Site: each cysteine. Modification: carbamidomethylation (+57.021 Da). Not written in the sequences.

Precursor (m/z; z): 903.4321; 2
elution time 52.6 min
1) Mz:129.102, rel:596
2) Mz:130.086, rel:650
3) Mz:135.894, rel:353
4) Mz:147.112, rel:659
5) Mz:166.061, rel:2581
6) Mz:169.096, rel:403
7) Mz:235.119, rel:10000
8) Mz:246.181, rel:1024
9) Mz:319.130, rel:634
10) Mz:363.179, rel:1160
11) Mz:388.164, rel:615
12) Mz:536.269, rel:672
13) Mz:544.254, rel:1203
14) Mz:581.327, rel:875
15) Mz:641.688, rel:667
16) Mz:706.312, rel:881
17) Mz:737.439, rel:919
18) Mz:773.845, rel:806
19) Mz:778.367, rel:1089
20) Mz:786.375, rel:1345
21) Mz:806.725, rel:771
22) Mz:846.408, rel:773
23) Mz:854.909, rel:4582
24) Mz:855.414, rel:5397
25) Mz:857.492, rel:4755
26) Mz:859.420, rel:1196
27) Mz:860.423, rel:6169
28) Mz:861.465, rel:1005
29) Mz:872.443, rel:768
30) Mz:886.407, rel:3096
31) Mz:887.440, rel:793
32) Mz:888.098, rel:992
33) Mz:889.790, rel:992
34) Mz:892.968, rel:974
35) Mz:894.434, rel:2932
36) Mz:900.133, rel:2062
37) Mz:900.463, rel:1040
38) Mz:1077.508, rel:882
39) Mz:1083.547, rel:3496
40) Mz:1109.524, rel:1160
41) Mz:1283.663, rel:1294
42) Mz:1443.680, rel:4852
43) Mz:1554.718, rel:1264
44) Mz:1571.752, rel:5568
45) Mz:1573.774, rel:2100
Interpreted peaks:
147.112	y_1 +K
581.327	y_5
737.439	y_6 +R
1083.547	y_8 +CW
1283.663	y_10 +SI
1443.680	y_11 +C
1571.752	y_12 +Q
786.375	y_12(2+)
854.909	y_13(2+) +H
235.119	b_2 +PH
363.179	b_3 +Q
773.845	b_12(2+)
129.102	y_1-18
130.086	y_1-17
1554.718	y_12-17
846.408	y_13-17(2+)
894.434	parent-18(2+)
855.414	y_13(2+)+i
ID: PHQCSICWRSFSLK
Match confidence: very strong, 99%
Mods: only the fixed ones
Calculated monoisotopic mass: 1804.8501 Da
Explained intensity: 55%
Bonds covered: 9 of 13
Organism: Homo sapiens
Precursor neutral mass: 1804.850 Da
Stretches of unproven order: S5-I6, C7-W8, S10-S12

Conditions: This one is from Homo sapiens. Experimental condition: strain: U2OS; treatment: hydroxyurea; time: 24 h; extract: His10-SUMO-2 conjugate purification (denaturing). The proteins underwent trypsin digestion. Fragmentation was carried out by HCD.